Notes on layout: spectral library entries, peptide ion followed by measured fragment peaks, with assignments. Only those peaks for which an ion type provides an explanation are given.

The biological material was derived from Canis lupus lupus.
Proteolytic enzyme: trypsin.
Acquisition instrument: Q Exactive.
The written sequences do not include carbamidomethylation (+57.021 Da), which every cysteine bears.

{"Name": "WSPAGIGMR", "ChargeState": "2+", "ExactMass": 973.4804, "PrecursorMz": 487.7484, "peak_list": [[70.066, 99, "imm P"], [86.097, 90, "imm L/I"], [141.102, 19, "PA-CO internal"], [159.091, 43, "imm W"], [169.097, 14, "PA internal"], [175.119, 26, "y1"], [185.092, 13, "SP internal"], [246.126, 64, "a2"], [274.119, 18, "b2"], [351.191, 68, "y7 2+"], [363.180, 16, "y3"], [533.285, 48, "y5"], [604.322, 41, "y6"], [701.376, 100, "y7"]]}
Conf.: very high

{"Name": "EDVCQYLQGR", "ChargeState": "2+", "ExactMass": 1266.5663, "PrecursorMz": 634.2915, "peak_list": [[102.055, 11, "a1"], [133.043, 43, "imm C(cam)"], [136.075, 33, "imm Y"], [175.118, 22, "y1"], [217.082, 14, "a2"], [227.065, 28, "b2-H2O"], [232.139, 39, "y2"], [245.076, 65, "b2"], [260.106, 12, "VC internal"], [289.095, 28, "CQ internal"], [326.134, 14, "b3-H2O"], [344.143, 11, "b3"], [360.197, 47, "y3"], [454.208, 17, "y7-NH3 2+"], [462.720, 16, "y7 2+"], [473.281, 52, "y4"], [636.343, 85, "y5"], [747.377, 26, "y6-NH3"], [764.396, 68, "y6"], [907.404, 14, "y7-NH3"], [924.433, 100, "y7"], [1023.503, 20, "y8"]]}
Conf.: very high

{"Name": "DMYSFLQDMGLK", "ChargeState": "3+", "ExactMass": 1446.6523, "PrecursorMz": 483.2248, "peak_list": [[101.071, 27, "imm Q"], [104.053, 28, "imm M"], [120.081, 94, "imm F"], [129.102, 23, "y1-H2O"], [130.086, 26, "y1-NH3"], [136.076, 99, "imm Y"], [147.112, 45, "y1"], [219.079, 100, "a2"], [223.106, 20, "YS-CO internal"], [247.074, 74, "b2"], [251.102, 14, "YS internal"], [260.196, 16, "y2"], [304.095, 30, "DMG internal"], [317.218, 47, "y3"], [337.170, 13, "y6-H2O 2+"], [392.126, 8, "b3-H2O"], [410.136, 27, "b3"], [448.257, 54, "y4"], [479.158, 52, "b4-H2O"], [497.169, 17, "b4"], [563.287, 74, "y5"], [673.334, 19, "y6-H2O"], [674.318, 81, "y6-NH3"], [691.343, 59, "y6"], [804.427, 30, "y7"], [951.493, 16, "y8"], [1038.521, 18, "y9"]]}
Conf.: very high

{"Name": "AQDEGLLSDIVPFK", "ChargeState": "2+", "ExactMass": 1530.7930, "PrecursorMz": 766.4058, "peak_list": [[120.081, 8, "imm F"], [129.102, 7, "y1-H2O"], [147.113, 12, "y1"], [172.107, 4, "a2"], [183.076, 21, "b2-NH3"], [200.102, 35, "b2"], [217.134, 8, "PF-CO internal"], [244.091, 6, "QD internal"], [245.076, 4, "DE internal"], [245.128, 10, "PF internal"], [294.180, 11, "y2"], [298.103, 6, "b3-NH3"], [302.097, 10, "DEG internal"], [315.129, 18, "b3"], [316.149, 5, "LSD internal"], [373.221, 4, "y3-H2O"], [391.233, 100, "y3"], [415.179, 5, "DEGL internal"], [490.302, 14, "y4"], [586.281, 4, "a6"], [603.384, 6, "y5"], [614.275, 6, "b6"], [718.408, 6, "y6"], [805.445, 24, "y7"], [918.527, 25, "y8"], [1088.634, 18, "y10"], [1217.683, 9, "y11"], [1332.704, 28, "y12"]]}
Conf.: very high